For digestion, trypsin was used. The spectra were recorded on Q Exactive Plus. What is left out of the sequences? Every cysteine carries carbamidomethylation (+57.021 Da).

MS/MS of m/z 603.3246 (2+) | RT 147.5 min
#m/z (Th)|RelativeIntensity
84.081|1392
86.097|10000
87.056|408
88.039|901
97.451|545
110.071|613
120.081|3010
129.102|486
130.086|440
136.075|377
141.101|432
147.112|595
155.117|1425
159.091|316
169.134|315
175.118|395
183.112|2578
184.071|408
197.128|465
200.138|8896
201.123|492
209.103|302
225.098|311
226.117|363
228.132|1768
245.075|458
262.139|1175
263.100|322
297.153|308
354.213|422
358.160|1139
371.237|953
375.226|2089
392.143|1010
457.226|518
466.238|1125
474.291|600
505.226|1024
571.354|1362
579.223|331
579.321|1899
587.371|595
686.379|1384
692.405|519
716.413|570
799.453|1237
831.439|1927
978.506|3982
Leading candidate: NLFDELVLDK
How sure: very strong, 99%
PTMs: none
Elemental formula: C55H88N12O18
Calculated mass: 1204.6340 Da
Intensity explained: 70%
Residues whose order the peaks leave open: N1-L2, F3-D4
Explained peaks:
ion	m/z
y1	147.112
y2	262.139
y3	375.226
y4	474.291
y5	587.371
y6	716.413
y8	978.506
b2	228.132
b7	831.439
y1-H2O	129.102
y1-NH3	130.086
a1	87.056
a2	200.138
internal-DE	245.075
internal-FD	263.100
internal-DEL	358.160
internal-FDE	392.143
internal-DELV	457.226
internal-LFDE	505.226
imm K-NH3	84.081
imm L/I	86.097
imm D	88.039
imm F	120.081